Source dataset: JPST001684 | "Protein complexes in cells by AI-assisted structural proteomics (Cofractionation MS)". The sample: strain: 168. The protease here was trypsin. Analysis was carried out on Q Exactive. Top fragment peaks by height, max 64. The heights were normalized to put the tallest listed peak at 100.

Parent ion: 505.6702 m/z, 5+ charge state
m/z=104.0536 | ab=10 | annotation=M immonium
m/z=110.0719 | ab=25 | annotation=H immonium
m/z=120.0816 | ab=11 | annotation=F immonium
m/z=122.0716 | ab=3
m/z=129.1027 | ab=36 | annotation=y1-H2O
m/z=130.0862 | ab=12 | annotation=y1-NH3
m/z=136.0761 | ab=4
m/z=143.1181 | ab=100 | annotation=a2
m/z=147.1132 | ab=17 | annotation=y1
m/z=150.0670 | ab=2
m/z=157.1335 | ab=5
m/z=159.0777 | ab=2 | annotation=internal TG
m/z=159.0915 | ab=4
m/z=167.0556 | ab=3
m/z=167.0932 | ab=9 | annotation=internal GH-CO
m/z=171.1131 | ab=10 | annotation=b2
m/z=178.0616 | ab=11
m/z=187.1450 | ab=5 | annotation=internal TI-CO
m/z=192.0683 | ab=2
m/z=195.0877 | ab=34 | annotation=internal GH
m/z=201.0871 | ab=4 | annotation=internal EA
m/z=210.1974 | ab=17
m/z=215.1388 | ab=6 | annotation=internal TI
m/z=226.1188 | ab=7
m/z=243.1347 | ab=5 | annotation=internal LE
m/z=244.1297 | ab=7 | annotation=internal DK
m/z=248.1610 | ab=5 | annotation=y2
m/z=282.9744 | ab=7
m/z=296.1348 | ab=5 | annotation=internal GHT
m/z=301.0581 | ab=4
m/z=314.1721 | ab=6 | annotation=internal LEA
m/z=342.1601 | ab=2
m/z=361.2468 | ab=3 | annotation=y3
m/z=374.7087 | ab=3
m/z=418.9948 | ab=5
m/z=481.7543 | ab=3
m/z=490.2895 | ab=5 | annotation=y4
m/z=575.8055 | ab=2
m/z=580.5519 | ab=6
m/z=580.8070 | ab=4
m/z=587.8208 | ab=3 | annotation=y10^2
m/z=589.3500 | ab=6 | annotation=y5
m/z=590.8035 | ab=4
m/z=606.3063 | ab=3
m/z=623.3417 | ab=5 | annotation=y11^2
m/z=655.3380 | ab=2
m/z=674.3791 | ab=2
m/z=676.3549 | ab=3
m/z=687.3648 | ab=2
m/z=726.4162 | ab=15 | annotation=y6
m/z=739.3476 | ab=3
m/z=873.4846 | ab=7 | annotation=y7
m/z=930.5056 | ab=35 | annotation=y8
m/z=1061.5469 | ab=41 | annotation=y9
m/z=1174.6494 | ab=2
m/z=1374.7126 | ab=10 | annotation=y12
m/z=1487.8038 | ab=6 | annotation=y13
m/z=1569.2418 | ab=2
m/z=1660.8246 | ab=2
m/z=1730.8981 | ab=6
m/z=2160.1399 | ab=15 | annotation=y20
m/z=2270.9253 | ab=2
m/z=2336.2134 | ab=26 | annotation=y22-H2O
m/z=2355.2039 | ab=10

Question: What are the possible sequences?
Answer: GLGHTGGTIDKLEAIMGFHVELTK
How sure: 99%